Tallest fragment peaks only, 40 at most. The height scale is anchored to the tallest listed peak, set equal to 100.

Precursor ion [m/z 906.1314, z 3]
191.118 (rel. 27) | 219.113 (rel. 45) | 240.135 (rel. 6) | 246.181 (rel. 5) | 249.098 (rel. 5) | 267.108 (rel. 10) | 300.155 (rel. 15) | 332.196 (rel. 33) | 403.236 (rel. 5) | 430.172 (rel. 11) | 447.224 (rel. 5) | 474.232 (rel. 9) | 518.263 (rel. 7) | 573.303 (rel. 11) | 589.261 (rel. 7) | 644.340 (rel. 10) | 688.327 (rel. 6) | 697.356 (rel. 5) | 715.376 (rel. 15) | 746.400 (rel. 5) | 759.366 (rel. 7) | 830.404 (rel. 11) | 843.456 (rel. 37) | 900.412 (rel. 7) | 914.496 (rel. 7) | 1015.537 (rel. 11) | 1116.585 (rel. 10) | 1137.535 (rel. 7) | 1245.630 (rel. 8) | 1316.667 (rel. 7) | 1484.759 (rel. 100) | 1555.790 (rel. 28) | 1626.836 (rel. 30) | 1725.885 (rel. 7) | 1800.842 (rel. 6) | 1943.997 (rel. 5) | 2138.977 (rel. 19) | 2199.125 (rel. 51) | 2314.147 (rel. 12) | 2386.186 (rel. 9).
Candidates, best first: {"AFLADPSAFAVAAPAAETTAPAAAEEKK": "99%"}
Molecular formula: C122H190N30O40
Explained intensity: 77%
Bond coverage: 16 of 27
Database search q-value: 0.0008
Source protein: 60S acidic ribosomal protein P0 (NEMVEDRAFT_v1g237425, A7SQ36)
Location: 267-294
Neutral mass: 2715.372 Da
Order not fixed by the main ion series: A1-F2, P6-A8, F9-A10, P14-A15, A22-K28
What each peak is:
- 1484.759: y15
- 2199.125: y23
- 219.113: b2
- 843.456: y8
- 332.196: b3
- 1626.836: y17
- 1555.790: y16
- 191.118: a2
- 300.155: internal LAD
- 2314.147: y24
- 573.303: internal PSAFAV
- 1015.537: y10
- 1116.585: y11
- 474.232: internal PSAFA
- 1245.630: y12
- 1316.667: y13
- 1725.885: y18
- 914.496: y9
- 518.263: b5
- 240.135: internal AAP
- 403.236: b4
- 1943.997: y20
- 746.400: y7
- 447.224: internal FLAD

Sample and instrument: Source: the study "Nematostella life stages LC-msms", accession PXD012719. Sample organism: Nematostella vectensis. The digestion used trypsin. Instrument used: Q Exactive. Charge deconvolution was applied to those fragments whose charge was readable.